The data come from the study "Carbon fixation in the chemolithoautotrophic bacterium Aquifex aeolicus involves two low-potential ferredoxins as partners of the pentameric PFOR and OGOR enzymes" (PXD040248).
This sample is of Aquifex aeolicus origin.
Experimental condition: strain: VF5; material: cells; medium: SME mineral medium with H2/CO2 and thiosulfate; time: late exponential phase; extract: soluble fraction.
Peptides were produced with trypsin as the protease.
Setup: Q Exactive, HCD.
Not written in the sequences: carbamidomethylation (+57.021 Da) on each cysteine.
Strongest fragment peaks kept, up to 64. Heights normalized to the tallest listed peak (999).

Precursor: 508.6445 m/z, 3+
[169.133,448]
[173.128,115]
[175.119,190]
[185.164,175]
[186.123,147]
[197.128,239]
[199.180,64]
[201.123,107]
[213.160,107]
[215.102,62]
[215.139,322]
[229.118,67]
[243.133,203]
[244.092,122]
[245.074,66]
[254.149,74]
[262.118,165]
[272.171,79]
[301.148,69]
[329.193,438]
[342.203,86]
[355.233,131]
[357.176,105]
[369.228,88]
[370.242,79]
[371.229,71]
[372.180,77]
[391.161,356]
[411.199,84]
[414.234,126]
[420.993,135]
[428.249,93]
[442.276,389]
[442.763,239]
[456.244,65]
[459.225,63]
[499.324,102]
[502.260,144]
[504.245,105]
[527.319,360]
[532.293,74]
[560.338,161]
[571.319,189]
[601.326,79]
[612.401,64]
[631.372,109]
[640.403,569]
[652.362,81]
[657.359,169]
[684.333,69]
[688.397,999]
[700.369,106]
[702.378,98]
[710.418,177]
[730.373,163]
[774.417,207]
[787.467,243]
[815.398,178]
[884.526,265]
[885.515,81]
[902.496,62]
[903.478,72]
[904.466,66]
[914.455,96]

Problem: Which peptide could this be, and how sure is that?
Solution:
1) GKEVLIPVGATAQIK (0.99)

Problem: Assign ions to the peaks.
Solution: b2+ at 186.123 | internal PVG at 254.149 | internal TAQ at 301.148 | internal EVL at 342.203 | b7++ at 369.228 | y3-H2O+ at 370.242 | y3-NH3+ at 371.229 | b4+ at 414.234 | y9++ at 442.763 | a5+ at 499.324 | b5+ at 527.319 | y5+ at 560.338 | y6+ at 631.372 | b6+ at 640.403 | y7+ at 688.397 | y8+ at 787.467 | y9+ at 884.526

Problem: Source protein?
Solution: Putative prefoldin subunit alpha (aq_759, O66961), residues 63 to 77.

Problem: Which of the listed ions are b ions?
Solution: b2, b4, b5, b6 and b7.

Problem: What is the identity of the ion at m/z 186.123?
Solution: The peak at m/z 186.123 comes from b2+, that is, the first 2 residues (GK), charge 1+.